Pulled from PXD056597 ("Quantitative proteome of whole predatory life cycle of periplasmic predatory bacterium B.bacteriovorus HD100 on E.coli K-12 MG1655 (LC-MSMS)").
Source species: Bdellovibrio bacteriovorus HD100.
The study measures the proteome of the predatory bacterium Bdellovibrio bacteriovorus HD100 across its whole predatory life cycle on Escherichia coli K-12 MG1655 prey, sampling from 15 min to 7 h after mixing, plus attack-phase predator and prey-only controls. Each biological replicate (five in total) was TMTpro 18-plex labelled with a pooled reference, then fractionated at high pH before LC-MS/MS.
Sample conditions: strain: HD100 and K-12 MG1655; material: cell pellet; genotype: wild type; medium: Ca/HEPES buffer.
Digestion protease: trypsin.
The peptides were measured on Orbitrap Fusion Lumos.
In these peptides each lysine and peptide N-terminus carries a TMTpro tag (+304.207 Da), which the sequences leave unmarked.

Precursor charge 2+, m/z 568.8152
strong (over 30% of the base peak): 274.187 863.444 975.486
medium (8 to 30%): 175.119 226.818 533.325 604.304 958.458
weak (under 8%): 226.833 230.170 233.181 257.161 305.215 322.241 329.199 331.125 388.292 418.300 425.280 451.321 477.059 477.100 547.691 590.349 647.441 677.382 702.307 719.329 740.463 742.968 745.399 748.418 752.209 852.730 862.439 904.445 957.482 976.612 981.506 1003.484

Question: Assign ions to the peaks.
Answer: 175.119 y1, 257.161 y2-NH3, 274.187 y2, 305.215 cleaved tag, 331.125 int. DGSA, 418.300 b1, 533.325 b2, 590.349 b3, 604.304 y6, 677.382 b4, 702.307 y7-NH3, 719.329 y7, 748.418 b5, 863.444 b6

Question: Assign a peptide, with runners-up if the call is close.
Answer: LDGSADVR [0.99]

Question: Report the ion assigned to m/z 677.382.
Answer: mz=677.382; ion=b4; description=the first 4 residues (LDGS), charge 1+

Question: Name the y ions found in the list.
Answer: y1, y2, y6 and y7.

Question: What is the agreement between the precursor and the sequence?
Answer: That is an error of 0.0 ppm, since the calculated m/z is 568.8152.

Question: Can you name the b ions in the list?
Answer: b1, b2, b3, b4, b5 and b6.